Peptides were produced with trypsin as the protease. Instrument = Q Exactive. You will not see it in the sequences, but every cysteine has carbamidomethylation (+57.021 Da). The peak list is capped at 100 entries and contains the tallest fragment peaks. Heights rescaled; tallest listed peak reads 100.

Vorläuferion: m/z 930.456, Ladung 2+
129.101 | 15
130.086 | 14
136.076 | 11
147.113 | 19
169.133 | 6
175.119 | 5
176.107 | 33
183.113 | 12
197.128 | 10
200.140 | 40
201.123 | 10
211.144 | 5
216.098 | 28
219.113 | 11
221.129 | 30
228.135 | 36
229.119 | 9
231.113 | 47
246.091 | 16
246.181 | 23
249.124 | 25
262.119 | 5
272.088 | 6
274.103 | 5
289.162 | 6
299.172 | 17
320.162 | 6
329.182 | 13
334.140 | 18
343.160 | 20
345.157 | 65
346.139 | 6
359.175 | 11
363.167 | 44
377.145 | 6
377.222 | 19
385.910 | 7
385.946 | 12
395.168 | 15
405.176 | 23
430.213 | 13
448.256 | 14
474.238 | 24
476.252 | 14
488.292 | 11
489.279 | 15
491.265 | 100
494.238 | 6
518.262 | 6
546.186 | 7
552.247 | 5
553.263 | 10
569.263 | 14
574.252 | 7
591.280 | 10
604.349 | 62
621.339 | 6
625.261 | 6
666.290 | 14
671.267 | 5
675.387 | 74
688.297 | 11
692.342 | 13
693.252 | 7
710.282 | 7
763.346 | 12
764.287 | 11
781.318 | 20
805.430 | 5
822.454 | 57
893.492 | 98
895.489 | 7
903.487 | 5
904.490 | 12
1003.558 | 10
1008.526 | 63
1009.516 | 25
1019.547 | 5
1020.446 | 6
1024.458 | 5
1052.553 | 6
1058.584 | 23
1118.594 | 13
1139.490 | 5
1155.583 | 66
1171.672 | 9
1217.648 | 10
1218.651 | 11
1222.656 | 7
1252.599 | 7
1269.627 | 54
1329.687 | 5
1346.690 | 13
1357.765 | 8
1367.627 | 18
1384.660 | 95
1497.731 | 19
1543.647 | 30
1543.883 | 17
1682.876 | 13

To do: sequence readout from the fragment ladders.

Converting the precursor at m/z 930.456 (2+) to neutral mass gives 1858.897 Da.

Here is the y series, read from the C-terminus and starting from water plus a proton (19.018):
y1 147.113: +128.095 = K
y2 246.181: +99.068 = V
y3 377.222: +131.041 = M
y4 491.265: +114.043 = N
y5 604.349: +113.084 = L/I
y6 675.387: +71.038 = A
y7 822.454: +147.067 = F
y8 893.492: +71.038 = A
y9 1008.526: +115.034 = D
y10 1155.583: +147.057 = F
y11 1269.627: +114.044 = N
y12 1384.660: +115.033 = possibly D
y13 1497.731: +113.071 = L/I
Remaining mass between the last y ion and MH+: 362.17 = an open gap

b fragments, read from the N-terminus, starting with one proton (1.007):
b2 249.124: +248.117 = possibly F + T
b3 363.167: +114.043 = N
b4 476.252: +113.085 = L/I
b5 591.280: +115.028 = possibly D

Putting the steps together: <gap 248.117>NL<gap 115.028>NFDAFALNMVK. This is not a full sequence. Any L could be I.

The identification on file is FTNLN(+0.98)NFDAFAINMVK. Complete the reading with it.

248.117: FT, 248.116 by calculation
115.028: N(+0.98), 115.027 by calculation
Whole peptide: calculated 1858.892 Da, measured 1858.897.

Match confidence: almost certain, 99%
Ions assigned: y1-H2O = 129.101; y1-NH3 = 130.086; y1 = 147.113; internal NL-CO = 200.140; internal LN(+0.98)-CO = 201.123; internal TN = 216.098; internal AF = 219.113; a2 = 221.129; internal NL = 228.135; internal LN(+0.98) = 229.119; b2-H2O = 231.113; internal NM = 246.091; y2 = 246.181; b2 = 249.124; internal NF = 262.119; internal AIN = 299.172; internal TNL = 329.182; internal FDA = 334.140; internal NLN(+0.98) = 343.160; b3-H2O = 345.157; b3-NH3 = 346.139; internal INM = 359.175; b3 = 363.167; internal N(+0.98)NF = 377.145; y3 = 377.222; internal DAFA = 405.176; internal AINM = 430.213; a4 = 448.256; y4-NH3 = 474.238; b4 = 476.252; y4 = 491.265; b5-NH3 = 574.252; b5 = 591.280; y5 = 604.349; y6 = 675.387; b6-NH3 = 688.297; y7-NH3 = 805.430; y7 = 822.454; y8 = 893.492; y9 = 1008.526; b9-H2O = 1020.446; y10 = 1155.583; y11-NH3 = 1252.599; y11 = 1269.627; y12-NH3 = 1367.627; y12 = 1384.660; y13 = 1497.731